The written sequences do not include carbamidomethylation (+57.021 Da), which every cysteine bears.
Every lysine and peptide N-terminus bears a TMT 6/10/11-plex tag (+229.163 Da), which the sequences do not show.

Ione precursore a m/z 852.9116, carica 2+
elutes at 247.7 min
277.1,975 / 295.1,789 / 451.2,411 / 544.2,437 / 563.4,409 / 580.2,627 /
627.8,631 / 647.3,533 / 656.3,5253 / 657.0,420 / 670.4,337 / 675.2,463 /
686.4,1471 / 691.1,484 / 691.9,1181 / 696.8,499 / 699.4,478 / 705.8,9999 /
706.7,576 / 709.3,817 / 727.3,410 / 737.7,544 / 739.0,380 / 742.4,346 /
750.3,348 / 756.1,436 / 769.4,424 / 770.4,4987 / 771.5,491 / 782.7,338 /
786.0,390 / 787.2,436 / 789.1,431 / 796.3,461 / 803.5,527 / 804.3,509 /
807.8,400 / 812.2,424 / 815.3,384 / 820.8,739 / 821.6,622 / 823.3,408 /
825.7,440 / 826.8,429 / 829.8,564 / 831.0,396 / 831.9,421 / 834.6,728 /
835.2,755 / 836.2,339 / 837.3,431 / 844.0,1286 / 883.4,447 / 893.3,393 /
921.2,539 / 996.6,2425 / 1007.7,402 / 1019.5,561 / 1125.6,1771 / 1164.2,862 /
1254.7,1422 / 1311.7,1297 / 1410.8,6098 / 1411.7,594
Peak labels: 277.1 (y2-H2O), 295.1 (y2), 451.2 (y4), 580.2 (y5), 686.4 (b4), 709.3 (y6), 844.0 (prec-H2O++), 996.6 (b6), 1019.5 (y8), 1125.6 (b7), 1254.7 (b8), 1311.7 (b9), 1410.8 (b10), 1411.7 (b10 13C)
Ranked matches:
1. VDLEYFEEGVEF - confident, 99%
PTMs: only the fixed ones | Bond coverage: 6 of 11 | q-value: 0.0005 | From protein: Bile acid-CoA:amino acid N-acyltransferase (Baat, Q63276) | Residues: 206-217 | Neutral mass: 1703.809 Da | Termini: one end was not made by the enzyme | Order taken from the database: V1-E4, Y5-F6, E11-F12

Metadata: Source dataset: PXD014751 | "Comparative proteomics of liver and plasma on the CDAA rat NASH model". This one is from Rattus norvegicus. Conditions of this sample: strain: Han Wistar (RjHan:WI); time: 12 weeks on diet; diet: CDAA and CSAA animals mixed in one TMT plex. Proteins were digested with trypsin. Fragmentation by CID; spectra measured on Orbitrap Fusion Lumos. The fragment scans are low resolution (about ±0.5 m/z).